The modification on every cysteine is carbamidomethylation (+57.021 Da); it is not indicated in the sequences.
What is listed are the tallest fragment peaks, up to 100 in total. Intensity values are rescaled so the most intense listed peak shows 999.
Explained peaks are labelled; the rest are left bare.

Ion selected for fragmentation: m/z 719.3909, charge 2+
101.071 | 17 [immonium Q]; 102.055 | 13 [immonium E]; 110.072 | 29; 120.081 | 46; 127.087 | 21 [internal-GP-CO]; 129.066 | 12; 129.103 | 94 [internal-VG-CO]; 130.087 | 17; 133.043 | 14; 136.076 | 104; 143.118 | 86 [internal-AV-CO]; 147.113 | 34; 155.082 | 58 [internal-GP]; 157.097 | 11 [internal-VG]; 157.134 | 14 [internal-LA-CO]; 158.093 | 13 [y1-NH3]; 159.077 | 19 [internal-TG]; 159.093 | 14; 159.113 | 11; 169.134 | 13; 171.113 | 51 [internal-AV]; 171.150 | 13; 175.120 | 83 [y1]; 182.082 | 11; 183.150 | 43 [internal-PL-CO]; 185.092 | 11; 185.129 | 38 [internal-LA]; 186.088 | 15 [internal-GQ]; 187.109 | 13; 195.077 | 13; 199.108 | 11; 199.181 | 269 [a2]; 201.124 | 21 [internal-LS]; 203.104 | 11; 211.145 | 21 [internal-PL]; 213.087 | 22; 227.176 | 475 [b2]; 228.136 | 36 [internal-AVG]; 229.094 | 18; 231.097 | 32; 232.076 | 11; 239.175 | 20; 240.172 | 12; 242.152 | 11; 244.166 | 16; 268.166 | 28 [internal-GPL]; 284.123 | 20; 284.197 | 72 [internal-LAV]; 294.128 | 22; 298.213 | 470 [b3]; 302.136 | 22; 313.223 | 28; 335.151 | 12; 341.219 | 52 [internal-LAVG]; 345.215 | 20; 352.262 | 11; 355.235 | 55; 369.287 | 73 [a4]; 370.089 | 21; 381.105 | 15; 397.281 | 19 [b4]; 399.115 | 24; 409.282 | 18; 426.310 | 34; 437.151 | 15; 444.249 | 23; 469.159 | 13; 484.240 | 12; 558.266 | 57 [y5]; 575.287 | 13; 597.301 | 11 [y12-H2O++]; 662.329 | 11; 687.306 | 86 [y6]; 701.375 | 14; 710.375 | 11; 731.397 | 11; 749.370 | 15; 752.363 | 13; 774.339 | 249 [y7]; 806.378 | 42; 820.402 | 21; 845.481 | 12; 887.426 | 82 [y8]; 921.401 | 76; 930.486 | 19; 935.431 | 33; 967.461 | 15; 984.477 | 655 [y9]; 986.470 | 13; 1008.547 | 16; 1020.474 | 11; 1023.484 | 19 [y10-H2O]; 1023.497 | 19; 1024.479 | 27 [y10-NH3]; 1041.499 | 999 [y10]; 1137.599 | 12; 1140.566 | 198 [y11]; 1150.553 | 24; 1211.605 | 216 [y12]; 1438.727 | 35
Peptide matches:
* LLAVGPLSEN(-nh3)TGQR: 50%
* LLAVGPLSENTGQ(-nh3)R: 20%
Precursor neutral mass: 1436.767 Da

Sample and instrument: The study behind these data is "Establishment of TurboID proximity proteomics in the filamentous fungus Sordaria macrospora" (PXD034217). The sample is from Sordaria macrospora. Sample details: material: mycelium; medium: Sordaria Westergaard's medium with 50 nM biotin and 40 mg/L arginine; time: 4 days growth; treatment: biotin boost 10 µM, 30 min; extract: biotin affinity purification (Strep-Tactin). Proteins were digested with trypsin. The spectra were recorded on Q Exactive HF. The software merged each recognised isotope cluster into one peak at charge 1.